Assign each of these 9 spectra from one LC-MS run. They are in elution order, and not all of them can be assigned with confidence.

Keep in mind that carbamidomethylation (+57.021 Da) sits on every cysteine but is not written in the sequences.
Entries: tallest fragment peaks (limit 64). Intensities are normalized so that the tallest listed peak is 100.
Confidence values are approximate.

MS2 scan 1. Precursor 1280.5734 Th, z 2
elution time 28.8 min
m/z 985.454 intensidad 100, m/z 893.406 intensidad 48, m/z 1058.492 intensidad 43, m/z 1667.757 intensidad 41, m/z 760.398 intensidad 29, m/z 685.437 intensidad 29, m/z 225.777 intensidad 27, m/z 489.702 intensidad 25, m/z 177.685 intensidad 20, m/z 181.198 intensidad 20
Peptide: ISEDPDVHPEAEQQPGPESGEGQK (60%)
Precursor neutral mass: 2559.132 Da
Peak assignments:
893.41  b8+
985.45  y10+
1058.49  y20++
1667.76  y16+

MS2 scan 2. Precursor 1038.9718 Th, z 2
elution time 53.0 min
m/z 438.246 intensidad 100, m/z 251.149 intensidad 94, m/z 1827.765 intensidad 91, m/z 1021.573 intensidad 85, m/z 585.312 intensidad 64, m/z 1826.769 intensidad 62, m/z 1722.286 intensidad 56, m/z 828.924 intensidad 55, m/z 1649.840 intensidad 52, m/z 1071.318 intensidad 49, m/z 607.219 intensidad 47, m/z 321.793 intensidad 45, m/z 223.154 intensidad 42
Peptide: HIFMNNYHLCNEISER (60%)
Precursor neutral mass: 2075.929 Da
Peak assignments:
223.15  a2+
251.15  b2+
1826.77  y14+
1827.77  y14+ M+1

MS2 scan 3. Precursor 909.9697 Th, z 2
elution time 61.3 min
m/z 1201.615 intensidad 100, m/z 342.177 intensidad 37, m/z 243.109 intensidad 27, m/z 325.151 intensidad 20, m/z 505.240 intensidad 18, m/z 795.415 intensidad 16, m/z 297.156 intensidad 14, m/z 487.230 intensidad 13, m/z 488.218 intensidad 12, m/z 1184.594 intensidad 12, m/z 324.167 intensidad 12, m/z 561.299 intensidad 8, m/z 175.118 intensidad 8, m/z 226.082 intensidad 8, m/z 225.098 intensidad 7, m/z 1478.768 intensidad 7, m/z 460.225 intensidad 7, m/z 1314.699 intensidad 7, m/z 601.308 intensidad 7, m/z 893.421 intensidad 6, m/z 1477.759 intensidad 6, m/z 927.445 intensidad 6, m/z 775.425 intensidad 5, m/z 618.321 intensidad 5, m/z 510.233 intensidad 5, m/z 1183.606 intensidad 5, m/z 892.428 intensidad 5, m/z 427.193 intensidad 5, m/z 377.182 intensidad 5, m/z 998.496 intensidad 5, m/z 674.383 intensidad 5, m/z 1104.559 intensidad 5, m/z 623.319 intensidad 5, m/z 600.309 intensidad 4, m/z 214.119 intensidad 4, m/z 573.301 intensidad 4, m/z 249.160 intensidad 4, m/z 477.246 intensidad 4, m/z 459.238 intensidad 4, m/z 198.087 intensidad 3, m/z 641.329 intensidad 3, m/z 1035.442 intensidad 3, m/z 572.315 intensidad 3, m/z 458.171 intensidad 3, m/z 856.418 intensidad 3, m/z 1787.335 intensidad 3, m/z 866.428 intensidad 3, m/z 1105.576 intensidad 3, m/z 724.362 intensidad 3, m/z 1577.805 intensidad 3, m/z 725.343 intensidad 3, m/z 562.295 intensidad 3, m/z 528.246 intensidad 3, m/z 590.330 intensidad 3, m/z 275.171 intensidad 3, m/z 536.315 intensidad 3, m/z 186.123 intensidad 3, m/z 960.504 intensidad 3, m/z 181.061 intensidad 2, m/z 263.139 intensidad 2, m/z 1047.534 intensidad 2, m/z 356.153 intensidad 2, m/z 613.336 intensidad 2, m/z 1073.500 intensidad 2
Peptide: QNVYIPGSNATLTNAAGK (98%)
Formula: C78H127N23O27
Error: -1.3 ppm
Matched intensity: 73%
Precursor neutral mass: 1817.925 Da
Peak assignments:
186.12  y2-H2O+
214.12  internal-NV
225.10  b2-H2O+
226.08  b2-NH3+
243.11  b2+
263.14  internal-VY
275.17  y3+
324.17  b3-H2O+
325.15  b3-NH3+
342.18  b3+
356.15  internal-PGSN
377.18  internal-NVY
427.19  internal-PGSNA
477.25  a4+
487.23  b4-H2O+
488.22  b4-NH3+
505.24  b4+
561.30  y6+
590.33  a5+
600.31  b5-H2O+
601.31  y13++
618.32  b5+
674.38  y7+
775.43  y8+
960.50  y10+
1047.53  y11+
1104.56  y12+
1183.61  y13-H2O+
1184.59  y13-NH3+
1201.62  y13+
1314.70  y14+
1477.76  y15+
1478.77  y15+ M+1

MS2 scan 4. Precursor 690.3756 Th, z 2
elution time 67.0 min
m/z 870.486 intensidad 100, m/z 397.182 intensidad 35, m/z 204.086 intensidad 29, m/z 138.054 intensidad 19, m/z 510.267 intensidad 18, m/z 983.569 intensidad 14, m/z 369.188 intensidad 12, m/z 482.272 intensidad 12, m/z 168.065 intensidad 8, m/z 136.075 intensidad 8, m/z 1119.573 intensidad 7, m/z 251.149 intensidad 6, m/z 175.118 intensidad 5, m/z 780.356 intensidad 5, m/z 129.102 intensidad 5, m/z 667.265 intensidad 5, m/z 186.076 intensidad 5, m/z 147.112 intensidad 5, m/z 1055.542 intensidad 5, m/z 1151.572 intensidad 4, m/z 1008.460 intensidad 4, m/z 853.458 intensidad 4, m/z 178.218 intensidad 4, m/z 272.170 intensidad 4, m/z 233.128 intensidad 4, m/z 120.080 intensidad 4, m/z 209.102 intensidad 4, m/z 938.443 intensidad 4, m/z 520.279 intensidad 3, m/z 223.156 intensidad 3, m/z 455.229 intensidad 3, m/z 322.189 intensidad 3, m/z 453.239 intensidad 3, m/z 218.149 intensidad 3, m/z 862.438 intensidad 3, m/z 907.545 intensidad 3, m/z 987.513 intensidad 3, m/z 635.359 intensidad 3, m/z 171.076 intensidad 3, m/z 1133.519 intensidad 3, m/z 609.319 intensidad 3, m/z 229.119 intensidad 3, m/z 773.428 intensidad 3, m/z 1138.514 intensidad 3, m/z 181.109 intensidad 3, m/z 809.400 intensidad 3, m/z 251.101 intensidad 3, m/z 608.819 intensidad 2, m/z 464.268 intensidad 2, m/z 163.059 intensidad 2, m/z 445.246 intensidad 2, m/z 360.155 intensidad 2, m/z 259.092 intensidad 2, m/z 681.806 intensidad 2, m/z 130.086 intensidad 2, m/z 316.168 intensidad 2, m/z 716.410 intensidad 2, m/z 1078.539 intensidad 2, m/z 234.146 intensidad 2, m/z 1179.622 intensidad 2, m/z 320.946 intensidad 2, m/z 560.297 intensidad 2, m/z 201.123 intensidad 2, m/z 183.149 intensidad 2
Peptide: STAHLPGPLLSMR (90%)
Formula: C60H102N18O17S
Error: -1.8 ppm
Matched intensity: 54%
Taxon: Homo sapiens
Precursor neutral mass: 1378.737 Da
Peak assignments:
171.08  b2-H2O+
175.12  y1+
181.11  internal-AH-CO
201.12  internal-LS
209.10  internal-AH
223.16  internal-HL-CO
251.15  internal-HL
322.19  internal-AHL
369.19  a4+
397.18  b4+
445.25  internal-LLSM
482.27  a5+
510.27  b5+
716.41  y6+
773.43  y7+
853.46  y8-NH3+
870.49  y8+
983.57  y9+

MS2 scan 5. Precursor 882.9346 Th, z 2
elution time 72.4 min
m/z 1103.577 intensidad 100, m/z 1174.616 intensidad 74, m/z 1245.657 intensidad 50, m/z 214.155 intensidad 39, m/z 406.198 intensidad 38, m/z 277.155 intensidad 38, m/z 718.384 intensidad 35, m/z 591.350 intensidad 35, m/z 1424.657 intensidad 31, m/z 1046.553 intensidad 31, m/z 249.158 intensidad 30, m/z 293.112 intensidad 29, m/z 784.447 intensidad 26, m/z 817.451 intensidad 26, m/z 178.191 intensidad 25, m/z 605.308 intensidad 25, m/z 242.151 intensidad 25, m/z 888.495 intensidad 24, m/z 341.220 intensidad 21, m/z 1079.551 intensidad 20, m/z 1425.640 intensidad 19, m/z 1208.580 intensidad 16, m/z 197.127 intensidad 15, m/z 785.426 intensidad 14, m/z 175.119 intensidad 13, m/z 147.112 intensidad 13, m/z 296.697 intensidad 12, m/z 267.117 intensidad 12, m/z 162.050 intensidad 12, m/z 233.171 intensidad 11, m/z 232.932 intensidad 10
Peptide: QLVSEEDNTSAPSLFK (90%)
Formula: C76H121N19O29
Error: -1.8 ppm
Matched intensity: 27%
Taxon: Homo sapiens
Precursor neutral mass: 1763.855 Da
Peak assignments:
147.11  y1+
214.16  a2+
242.15  b2+
277.16  y2-NH3+
341.22  b3+
591.35  y5+
1079.55  y10+
1208.58  y11+
1424.66  y13+

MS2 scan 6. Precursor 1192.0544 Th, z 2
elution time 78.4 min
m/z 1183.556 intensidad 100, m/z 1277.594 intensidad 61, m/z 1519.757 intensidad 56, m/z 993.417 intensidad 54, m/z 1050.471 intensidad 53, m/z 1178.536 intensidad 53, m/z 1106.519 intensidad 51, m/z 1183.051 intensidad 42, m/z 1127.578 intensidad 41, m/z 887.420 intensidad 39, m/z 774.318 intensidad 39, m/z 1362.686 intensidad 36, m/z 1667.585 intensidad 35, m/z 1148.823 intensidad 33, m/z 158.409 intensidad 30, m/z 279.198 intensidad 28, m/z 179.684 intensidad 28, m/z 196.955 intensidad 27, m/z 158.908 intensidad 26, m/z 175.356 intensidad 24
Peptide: ERETEELYQVIEGQNDTMAK (90%)
Formula: C99H159N27O39S
Error: -2.8 ppm
Matched intensity: 64%
Taxon: Homo sapiens
Precursor neutral mass: 2382.094 Da
Peak assignments:
774.32  b6+
887.42  b7+
993.42  y9+
1050.47  b8+
1106.52  y10+
1178.54  b9+
1183.05  prec-H2O++
1183.56  prec-NH3++
1277.59  b10+
1519.76  b12+

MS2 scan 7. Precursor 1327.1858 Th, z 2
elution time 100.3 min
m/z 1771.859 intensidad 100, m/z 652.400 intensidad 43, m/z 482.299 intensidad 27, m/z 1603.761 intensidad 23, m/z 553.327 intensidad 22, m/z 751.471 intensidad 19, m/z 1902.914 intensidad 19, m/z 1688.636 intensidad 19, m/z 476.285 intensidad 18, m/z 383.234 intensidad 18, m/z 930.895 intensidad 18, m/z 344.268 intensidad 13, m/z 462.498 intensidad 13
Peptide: VPLTAVAVMPAPHTSITMASSDSTLR (60%)
Precursor neutral mass: 2652.357 Da
Peak assignments:
476.29  y4+
482.30  b5+
652.40  b7+
751.47  b8+
1603.76  y15+
1771.86  y17+
1902.91  y18+

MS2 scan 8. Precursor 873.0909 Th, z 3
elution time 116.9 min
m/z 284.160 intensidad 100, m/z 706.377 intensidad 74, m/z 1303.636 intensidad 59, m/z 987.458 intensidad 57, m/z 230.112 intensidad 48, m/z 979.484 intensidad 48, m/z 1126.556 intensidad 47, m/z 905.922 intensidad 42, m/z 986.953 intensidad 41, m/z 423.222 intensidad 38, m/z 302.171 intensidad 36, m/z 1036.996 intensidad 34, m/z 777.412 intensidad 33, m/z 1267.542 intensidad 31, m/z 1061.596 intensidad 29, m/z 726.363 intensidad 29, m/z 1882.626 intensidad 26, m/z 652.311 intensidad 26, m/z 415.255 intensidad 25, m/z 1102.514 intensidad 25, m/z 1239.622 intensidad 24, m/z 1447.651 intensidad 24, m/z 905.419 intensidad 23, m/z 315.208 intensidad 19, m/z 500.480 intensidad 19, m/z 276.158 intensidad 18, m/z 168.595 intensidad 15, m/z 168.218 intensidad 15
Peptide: TSLLMVYSQGSFPEHYAPSVFEK (90%)
Formula: C121H177N27O36S
Error: -2.4 ppm
Matched intensity: 57%
Taxon: Homo sapiens
Precursor neutral mass: 2616.251 Da
Peak assignments:
276.16  y2+
284.16  b3-H2O+
302.17  b3+
415.26  b4+
423.22  y3+
652.31  y11++
706.38  y6+
777.41  y7+
905.42  y16++
905.92  y16++ M+1
986.95  y17++
987.46  y17++ M+1
1303.64  y11+

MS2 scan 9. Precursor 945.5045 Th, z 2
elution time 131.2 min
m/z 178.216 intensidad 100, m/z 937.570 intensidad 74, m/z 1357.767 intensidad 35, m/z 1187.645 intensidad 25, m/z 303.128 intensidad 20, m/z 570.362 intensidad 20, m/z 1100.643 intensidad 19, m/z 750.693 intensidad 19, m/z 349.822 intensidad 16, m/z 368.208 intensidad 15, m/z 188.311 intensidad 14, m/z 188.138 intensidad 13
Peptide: TSNMVGLSYPPAVIEALK (90%)
Formula: C85H140N20O26S
Error: -1.3 ppm
Matched intensity: 47%
Taxon: Homo sapiens
Precursor neutral mass: 1888.994 Da
Peak assignments:
303.13  b3+
937.57  y9+
1100.64  y10+
1187.65  y11+
1357.77  y13+

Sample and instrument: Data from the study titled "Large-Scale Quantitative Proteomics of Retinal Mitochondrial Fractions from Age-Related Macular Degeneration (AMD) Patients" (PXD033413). The analysed material came from Homo sapiens. The sample: material: retinal pigment epithelium, organelle-enriched fraction; clinical group: no AMD (Minnesota Grading System stage 1). Peptides were generated by digestion with trypsin. Tandem mass spectra were obtained on Orbitrap Fusion Lumos.